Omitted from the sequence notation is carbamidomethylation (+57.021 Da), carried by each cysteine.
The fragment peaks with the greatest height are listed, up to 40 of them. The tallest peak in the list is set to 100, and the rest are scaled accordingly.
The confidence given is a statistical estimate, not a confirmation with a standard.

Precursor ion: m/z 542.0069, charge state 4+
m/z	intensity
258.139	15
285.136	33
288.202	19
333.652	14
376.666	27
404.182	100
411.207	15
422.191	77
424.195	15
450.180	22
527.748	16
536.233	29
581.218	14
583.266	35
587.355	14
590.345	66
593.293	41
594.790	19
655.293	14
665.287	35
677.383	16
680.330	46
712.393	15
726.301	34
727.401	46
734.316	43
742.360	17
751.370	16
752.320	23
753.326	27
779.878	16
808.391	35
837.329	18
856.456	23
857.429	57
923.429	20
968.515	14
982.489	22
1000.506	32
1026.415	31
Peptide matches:
#1 HFHWGSLDGQGSEHTVDKK, probability 99%
Modifications: none
Elemental formula: C95H137N29O30
Precursor error: -4.7 ppm
Share of listed intensity explained: 55%
Backbone bonds with an ion: 9 of 18
Protein match: Carbonic anhydrase 2 (CA2, P00918)
Measured neutral mass: 2163.998 Da
Termini: one end was not made by the enzyme
Peak identities: b2 = 285.136, b6^2 = 376.666, b3-18 = 404.182, b3 = 422.191, b7-18^2 = 424.195, b10^2 = 583.266, y5 = 590.345, y11^2 = 593.293, b12^2 = 655.293, b5 = 665.287, y6 = 727.401, b6-18 = 734.316, y14-17^2 = 742.360, b6 = 752.320, y7 = 856.456, y9-18 = 982.489, y9 = 1000.506

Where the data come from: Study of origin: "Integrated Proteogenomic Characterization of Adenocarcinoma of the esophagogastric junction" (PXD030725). The sample analysed here came from Homo sapiens. Sample details: material: esophagogastric junction tissue. The protease here was trypsin. The mass spectrometer was autoflex.